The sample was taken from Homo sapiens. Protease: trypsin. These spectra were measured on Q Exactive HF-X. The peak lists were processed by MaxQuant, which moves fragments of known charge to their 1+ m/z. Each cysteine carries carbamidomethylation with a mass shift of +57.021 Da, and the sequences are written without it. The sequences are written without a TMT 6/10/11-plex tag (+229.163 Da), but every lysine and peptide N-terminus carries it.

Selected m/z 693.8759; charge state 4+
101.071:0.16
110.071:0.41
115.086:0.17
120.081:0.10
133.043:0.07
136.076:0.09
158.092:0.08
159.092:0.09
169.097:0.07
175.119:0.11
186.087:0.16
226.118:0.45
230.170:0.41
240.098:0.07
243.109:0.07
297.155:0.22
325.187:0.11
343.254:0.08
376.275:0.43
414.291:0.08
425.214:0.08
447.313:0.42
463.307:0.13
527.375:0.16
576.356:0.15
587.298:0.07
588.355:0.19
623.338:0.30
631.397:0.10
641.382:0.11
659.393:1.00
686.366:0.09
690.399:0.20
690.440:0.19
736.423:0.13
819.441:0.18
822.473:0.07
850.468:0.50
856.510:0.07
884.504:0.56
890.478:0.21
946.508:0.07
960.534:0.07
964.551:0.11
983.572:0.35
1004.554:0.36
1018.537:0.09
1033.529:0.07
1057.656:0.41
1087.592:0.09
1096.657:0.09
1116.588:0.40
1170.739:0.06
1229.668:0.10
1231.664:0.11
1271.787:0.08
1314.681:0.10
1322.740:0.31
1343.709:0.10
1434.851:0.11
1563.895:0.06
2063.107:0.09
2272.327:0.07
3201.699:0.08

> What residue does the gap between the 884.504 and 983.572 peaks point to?
It works out to 99.068, which fits valine (V) (residue mass 99.068).

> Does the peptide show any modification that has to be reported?
No.

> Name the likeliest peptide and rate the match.
LGSTAPQVLSTSSPAQQAENEAK 99%

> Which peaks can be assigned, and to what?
{"immonium Q": 101.071, "tag ion": 230.170, "internal APQ": 297.155, "internal PQV": 325.187, "b1": 343.254, "y1": 376.275, "internal PAQQ": 425.214, "y2": 447.313, "y3": 576.356, "b4": 588.355, "a5": 631.397, "b5-H2O": 641.382, "b5": 659.393, "y4": 690.399, "y5": 819.441, "a7": 856.510, "b7": 884.504, "y6": 890.478, "b8": 983.572, "y7": 1018.537, "b9": 1096.657, "y10": 1314.681}

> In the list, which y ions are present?
y1, y2, y3, y4, y5, y6, y7 and y10.

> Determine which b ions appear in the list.
b1, b4, b5, b7, b8 and b9.